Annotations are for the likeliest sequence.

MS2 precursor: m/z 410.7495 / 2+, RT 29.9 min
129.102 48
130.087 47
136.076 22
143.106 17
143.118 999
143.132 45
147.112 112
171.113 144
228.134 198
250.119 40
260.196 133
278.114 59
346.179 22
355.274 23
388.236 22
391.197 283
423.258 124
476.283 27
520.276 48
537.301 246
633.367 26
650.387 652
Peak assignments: 147.112 [y1 +K], 260.196 [y2 +L], 423.258 [y3 +Y], 537.301 [y4 +N], 650.387 [y5 +L], 171.113 [b2 +GL], 129.102 [y1-18], 130.087 [y1-17], 520.276 [y4-17], 143.118 [a2], 228.134 [LN internal], 250.119 [NY-28 internal], 278.114 [NY internal], 391.197 [LNY internal], 136.076 [Y immonium]
Peptide matches: {"GLLNYLK": "confident"}
Modified residues: none; Elemental formula: C39H65N9O10; Mass error: -1.2 ppm; Explained intensity: 95%; Bond coverage: 5 of 6; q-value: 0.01; Protein match: Small ribosomal subunit protein uS15 (rpsO, A0A4P9C6T0); Position in protein: 64-70; Stretches of unproven order: G1-L2

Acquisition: Material from Eubacterium maltosivorans was analysed. The sample: material: cells; medium: basal medium with 2.5 g/L peptone and 2.5 g/L yeast extract; treatment: carnitine; dose: 20 mM; time: late exponential phase. Proteolytic enzyme: trypsin. Mass spectrometer: Orbitrap Exploris 480. Fragmentation method: HCD.